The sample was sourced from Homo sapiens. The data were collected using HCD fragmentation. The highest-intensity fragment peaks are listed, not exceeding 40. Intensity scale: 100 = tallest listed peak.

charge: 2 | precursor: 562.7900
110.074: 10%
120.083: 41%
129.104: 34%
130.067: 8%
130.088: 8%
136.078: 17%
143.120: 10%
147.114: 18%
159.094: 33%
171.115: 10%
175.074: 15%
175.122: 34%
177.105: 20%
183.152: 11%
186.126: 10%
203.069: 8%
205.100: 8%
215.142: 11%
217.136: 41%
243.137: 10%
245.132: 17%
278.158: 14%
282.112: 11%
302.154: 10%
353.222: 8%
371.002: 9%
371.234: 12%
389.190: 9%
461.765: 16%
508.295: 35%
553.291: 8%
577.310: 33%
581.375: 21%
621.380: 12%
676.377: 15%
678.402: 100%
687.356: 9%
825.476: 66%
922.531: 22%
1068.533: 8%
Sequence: DSPFGLSFVR (fairly high, 85%) / SDPM[Oxidation]PLPVPR (very low, 10%)
Modified residues: none | Theoretical neutral mass: 1123.5662 Da | Error: -0.7 ppm | Intensity explained: 61%
Ion assignments (top candidate):
mz,ion
175.122,y1
508.295,y4
621.380,y5
678.402,y6
825.476,y7
922.531,y8
461.765,y8(2+)
203.069,b2
282.112,b3-H2O
175.074,a2
143.120,internal GL-CO
171.115,internal GL
177.105,internal FG-CO
205.100,internal FG
217.136,internal PF-CO
245.132,internal PF
302.154,internal PFG
389.190,internal SPFG
120.083,imm(F)